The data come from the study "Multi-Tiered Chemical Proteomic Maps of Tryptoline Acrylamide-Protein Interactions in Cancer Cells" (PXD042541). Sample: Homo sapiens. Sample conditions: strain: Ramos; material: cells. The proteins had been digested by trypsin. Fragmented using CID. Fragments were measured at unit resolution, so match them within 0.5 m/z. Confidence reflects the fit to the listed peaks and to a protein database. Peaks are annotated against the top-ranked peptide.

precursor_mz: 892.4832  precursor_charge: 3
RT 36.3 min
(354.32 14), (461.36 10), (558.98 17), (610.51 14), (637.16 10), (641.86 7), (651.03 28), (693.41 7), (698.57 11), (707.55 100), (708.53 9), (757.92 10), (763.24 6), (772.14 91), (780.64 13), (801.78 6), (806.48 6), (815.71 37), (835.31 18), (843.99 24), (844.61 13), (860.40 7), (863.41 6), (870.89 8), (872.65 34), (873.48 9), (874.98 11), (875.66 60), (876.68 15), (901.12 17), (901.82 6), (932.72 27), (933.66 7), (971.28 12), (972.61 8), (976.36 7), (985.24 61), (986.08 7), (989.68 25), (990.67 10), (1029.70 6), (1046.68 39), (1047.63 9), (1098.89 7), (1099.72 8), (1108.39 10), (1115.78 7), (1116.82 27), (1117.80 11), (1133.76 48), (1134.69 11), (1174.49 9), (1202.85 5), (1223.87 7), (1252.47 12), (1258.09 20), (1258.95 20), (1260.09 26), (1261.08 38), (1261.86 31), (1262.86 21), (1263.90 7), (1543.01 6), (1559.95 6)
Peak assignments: 354.32 is y7++ | 461.36 is b1 | 558.98 is b9++ or y13-NH3++ | 610.51 is y6 | 651.03 is b11++ | 707.55 is y7 | 708.53 is y7 13C | 763.24 is b13-H2O++ | 772.14 is b13++ | 780.64 is y17++ | 806.48 is b14-H2O++ | 815.71 is b14++ | 835.31 is b15-H2O++ | 872.65 is b16++ | 875.66 is y9 | 876.68 is y9 13C | 901.12 is b17++ | 932.72 is y10 | 933.66 is y10 13C | 972.61 is b7 or y11-NH3 | 976.36 is b19-H2O++ | 985.24 is b19++ | 989.68 is y11 | 990.67 is y11 13C | 1046.68 is y12 | 1047.63 is y12 13C | 1108.39 is y25++ | 1115.78 is y13-H2O | 1116.82 is b9 | 1133.76 is y13 | 1134.69 is y13 13C | 1174.49 is b23++ | 1202.85 is b24++ | 1543.01 is b13 | 1559.95 is y17
First choice: (+304.21)-RPSQGAAGSPSLESGGGPAPPALGPR, confident, 99%
Error: +6.2 ppm | Intensity explained: 69% | Bond coverage: 12 of 25 | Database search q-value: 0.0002 | Protein: Cytokine receptor common subunit beta (CSF2RB, P32927) | Residues: 657-682 | Protein's organism: Homo sapiens | Observed mass: 2674.428 Da | Order taken from the database: P2-S9, P10-S11, L12-E13, P18-A19, P21-L23, P25-R26